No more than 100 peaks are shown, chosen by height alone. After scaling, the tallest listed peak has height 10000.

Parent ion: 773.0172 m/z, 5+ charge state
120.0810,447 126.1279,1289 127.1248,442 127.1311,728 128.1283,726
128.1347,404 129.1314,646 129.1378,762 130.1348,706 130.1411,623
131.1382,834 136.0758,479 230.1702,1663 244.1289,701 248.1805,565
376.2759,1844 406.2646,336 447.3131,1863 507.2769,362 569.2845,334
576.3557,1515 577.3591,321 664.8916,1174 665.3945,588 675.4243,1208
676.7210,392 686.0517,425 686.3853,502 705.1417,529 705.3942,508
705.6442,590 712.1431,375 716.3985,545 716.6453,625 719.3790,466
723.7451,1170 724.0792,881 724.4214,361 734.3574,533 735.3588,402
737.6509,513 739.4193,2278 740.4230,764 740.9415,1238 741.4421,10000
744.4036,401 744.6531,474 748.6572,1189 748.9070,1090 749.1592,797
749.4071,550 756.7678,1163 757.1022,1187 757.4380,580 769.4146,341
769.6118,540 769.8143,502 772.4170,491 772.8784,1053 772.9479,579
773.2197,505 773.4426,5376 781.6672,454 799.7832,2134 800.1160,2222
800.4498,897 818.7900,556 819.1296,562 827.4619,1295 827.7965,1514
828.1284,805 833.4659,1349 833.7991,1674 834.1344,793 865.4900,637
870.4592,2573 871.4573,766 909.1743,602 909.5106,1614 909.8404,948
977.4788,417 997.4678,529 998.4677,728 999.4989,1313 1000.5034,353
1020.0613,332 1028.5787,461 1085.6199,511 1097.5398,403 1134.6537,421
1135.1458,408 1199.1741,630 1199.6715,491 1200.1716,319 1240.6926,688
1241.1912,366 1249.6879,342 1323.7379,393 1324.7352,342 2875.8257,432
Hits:
1. (+229.16)-LERPVIYIDQTRENVLVETLNHEMYEAK(+229.16) (0.99)
Modified residues: a TMT 6/10/11-plex tag on the N-terminus and a TMT 6/10/11-plex tag on K28
Formula: C166[13C]8H280N42[15N]2O52S
Calculated mass: 3860.0548 Da
Mass error: -1.3 ppm
Share of listed intensity explained: 53%
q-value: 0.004
Organism: Homo sapiens
Neutral mass: 3860.050 Da
Order taken from the database: L1-D9, Q10-V15, L20-N21
Annotated peaks:
ion	m/z
y1	376.2759
y2	447.3131
y3	576.3557
y4	739.4193
y5	870.4592
y6	999.4989
b9++	664.8916
b15++	1028.5787
b15+++	686.0517
b16+++	723.7451
b17++	1134.6537
b17+++	756.7678
b18++	1199.1741
b18+++	799.7832
b19++	1249.6879
b19+++	833.4659
b21+++	909.1743
b15-NH3++	1020.0613
b19-H2O++	1240.6926
prec-H2O^5	769.4146
prec-NH3^5	769.6118
imm. Y	136.0758
tag ion	230.1702
tag reporter	126.1279
tag reporter	127.1248
tag reporter	127.1311
tag reporter	128.1283
tag reporter	128.1347
tag reporter	129.1314
tag reporter	129.1378
tag reporter	130.1348
tag reporter	130.1411
tag reporter	131.1382
y3 13C	577.3591
b9++ 13C	665.3945
b15+++ 13C	686.3853
b16+++ 13C	724.0792
y4 13C	740.4230
b17+++ 13C	757.1022
b17+++ 13C2	757.4380
prec-NH3^5 13C	769.8143
b18+++ 13C	800.1160
b18+++ 13C2	800.4498
b19+++ 13C	833.7991
b19+++ 13C2	834.1344
y5 13C	871.4573
b21+++ 13C	909.5106
b21+++ 13C2	909.8404
y6 13C	1000.5034
b17++ 13C	1135.1458
b18++ 13C	1199.6715
b18++ 13C2	1200.1716
b19-H2O++ 13C	1241.1912

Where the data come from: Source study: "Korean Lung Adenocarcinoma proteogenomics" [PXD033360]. The sample was prepared from Homo sapiens. Experimental condition: material: lung tissue; clinical group: never-smoker lung adenocarcinoma without EGFR or ALK alteration; extract: tryptic peptides, high-pH reversed-phase fraction, global proteome; fraction: 10. Proteolysis was carried out with trypsin. Instrument: Q Exactive (fragmentation by HCD).